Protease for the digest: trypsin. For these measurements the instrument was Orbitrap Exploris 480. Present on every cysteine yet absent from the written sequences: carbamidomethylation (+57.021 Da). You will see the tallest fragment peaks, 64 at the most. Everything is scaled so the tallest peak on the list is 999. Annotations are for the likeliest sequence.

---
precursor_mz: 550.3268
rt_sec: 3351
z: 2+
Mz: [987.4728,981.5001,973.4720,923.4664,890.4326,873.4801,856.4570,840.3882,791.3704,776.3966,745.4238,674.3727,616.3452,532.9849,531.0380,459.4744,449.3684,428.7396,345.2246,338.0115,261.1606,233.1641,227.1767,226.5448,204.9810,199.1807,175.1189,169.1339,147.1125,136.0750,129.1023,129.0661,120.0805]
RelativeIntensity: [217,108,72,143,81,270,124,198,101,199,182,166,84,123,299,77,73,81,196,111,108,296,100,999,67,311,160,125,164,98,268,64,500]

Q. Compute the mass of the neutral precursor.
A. 1098.639 Da, i.e. (m/z − 1.00728) × 2.

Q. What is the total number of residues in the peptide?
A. 10 residues long.

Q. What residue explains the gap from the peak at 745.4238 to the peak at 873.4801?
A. Observed difference: 128.0563. Matching residue: glutamine (Q). Residue mass: 128.0586.

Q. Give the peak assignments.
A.
175.1189 → y1
199.1807 → a2
227.1767 → b2
345.2246 → y3
674.3727 → y6
745.4238 → y7
856.4570 → y8-NH3
873.4801 → y8

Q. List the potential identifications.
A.
#1 LIQATLDGLR | 99%